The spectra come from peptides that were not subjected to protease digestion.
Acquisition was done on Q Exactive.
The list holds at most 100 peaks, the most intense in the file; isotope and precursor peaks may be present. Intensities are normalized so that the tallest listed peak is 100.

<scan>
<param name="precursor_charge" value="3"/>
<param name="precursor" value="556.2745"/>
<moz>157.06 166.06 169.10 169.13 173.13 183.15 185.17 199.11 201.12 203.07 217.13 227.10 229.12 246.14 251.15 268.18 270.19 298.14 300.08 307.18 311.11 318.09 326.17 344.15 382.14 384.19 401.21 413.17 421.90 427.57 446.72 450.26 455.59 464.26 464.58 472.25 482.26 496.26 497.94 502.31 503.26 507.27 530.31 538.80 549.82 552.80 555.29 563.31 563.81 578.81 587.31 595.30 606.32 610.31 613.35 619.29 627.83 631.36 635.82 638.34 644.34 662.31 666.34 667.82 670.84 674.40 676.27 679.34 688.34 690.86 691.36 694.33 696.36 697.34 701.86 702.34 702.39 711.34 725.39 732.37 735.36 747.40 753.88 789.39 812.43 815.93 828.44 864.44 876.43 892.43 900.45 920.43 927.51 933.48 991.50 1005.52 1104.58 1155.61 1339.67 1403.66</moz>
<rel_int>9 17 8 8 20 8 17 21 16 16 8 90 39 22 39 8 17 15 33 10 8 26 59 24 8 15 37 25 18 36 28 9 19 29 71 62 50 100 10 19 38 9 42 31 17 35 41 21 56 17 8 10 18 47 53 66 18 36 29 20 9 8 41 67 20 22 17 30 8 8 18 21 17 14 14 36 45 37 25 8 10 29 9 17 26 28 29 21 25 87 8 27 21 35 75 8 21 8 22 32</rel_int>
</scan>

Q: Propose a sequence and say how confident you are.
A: KRYM(+15.99)APEVLDDSIN 0.99

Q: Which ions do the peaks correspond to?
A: {"246.14": "y2", "595.30": "b4", "666.34": "b5", "892.43": "b7", "446.72": "b7²⁺", "991.50": "b8", "496.26": "b8²⁺", "1104.58": "b9", "552.80": "b9²⁺", "610.31": "b10²⁺", "667.82": "b11²⁺", "711.34": "b12²⁺", "229.12": "y2-NH3", "268.18": "b2-NH3", "828.44": "b7-CH4SO", "927.51": "b8-CH4SO", "1155.61": "b10-CH4SO", "1403.66": "b12-H2O", "702.34": "b12-H2O²⁺", "638.34": "a5", "864.44": "a7", "298.14": "int. APE", "300.08": "int. DDS-H2O", "318.09": "int. DDS", "326.17": "int. PEV", "344.15": "int. LDD", "382.14": "int. YM(+15.99)A"}

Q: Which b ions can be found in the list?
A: b4, b5, b7, b8, b9, b10, b11 and b12.

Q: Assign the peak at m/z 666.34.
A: mz=666.34; ion=b5; description=the first 5 residues (KRYMA), charge 1+

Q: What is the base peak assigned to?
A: mz=496.26; ion=b8²⁺; description=the first 8 residues (KRYMAPEV), charge 2+

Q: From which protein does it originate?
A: TGF-beta receptor type-1 (Tgfbr1, Q64729, Mus musculus), residues 376 to 389.